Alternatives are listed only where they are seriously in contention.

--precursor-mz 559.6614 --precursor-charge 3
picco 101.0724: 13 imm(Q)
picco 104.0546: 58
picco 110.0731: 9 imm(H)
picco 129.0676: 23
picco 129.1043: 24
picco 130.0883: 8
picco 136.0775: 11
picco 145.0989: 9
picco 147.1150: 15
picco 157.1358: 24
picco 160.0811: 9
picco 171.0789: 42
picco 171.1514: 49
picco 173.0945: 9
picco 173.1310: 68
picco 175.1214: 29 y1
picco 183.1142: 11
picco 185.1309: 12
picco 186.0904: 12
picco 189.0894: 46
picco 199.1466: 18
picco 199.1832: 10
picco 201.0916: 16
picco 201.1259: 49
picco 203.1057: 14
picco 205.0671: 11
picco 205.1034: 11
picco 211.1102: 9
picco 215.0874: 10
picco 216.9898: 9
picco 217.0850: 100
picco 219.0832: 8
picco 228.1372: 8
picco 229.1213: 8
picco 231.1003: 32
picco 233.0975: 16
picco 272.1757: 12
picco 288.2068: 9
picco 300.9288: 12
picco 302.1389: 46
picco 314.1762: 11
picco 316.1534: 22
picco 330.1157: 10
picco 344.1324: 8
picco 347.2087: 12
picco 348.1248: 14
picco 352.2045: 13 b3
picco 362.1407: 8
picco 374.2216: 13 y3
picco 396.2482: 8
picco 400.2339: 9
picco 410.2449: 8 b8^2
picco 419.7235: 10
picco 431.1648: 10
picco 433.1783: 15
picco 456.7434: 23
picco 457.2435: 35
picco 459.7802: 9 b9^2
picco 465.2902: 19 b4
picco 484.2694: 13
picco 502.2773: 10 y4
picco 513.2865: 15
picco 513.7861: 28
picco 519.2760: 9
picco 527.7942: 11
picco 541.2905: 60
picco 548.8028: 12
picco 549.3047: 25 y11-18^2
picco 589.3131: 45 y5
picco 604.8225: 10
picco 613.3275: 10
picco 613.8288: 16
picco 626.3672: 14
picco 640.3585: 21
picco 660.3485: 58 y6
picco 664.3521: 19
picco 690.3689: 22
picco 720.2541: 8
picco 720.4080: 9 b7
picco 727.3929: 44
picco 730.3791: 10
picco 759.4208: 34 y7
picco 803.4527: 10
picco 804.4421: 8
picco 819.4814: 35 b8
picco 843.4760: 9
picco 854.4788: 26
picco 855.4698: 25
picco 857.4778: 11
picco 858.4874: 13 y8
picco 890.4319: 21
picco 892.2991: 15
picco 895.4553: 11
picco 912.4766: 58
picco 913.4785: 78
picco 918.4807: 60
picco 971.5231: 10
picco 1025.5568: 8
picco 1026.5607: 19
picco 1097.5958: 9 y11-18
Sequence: ITHLPTGVVVASQAQR [0.99]
Modified residues: none; Chemical formula: C73H125N23O22; Monoisotopic mass: 1675.9370 Da; Matched intensity: 17%; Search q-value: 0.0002; Protein match: Peptide chain release factor 2 (prfB, A0AAW9K2R8); Position in protein: 262-277; Measured neutral mass: 1675.962 Da; Residues whose order the peaks leave open: I1-H3, P5-G7, A14-Q15
Probably mixed in: TDMTEAIGQSVGHTAR (3+), giving b2 at 217.0850 | y3 at 347.2087 | b3 at 348.1248 | y4 at 484.2694 | y5 at 541.2905 | y6 at 640.3585 | y7 at 727.3929 | y9 at 912.4766 | y10 at 1025.5568

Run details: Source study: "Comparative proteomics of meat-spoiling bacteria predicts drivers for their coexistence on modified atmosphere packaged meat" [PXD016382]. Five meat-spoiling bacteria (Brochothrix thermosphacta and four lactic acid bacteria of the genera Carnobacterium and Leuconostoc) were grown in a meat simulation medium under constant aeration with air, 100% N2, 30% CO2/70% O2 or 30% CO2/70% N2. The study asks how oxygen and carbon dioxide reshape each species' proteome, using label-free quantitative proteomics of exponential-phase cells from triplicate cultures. Sample conditions: material: bacterial cells; medium: meat simulation medium; time: exponential growth phase. The proteins had been digested by trypsin. MS instrument: Q Exactive HF-X | fragmentation: HCD.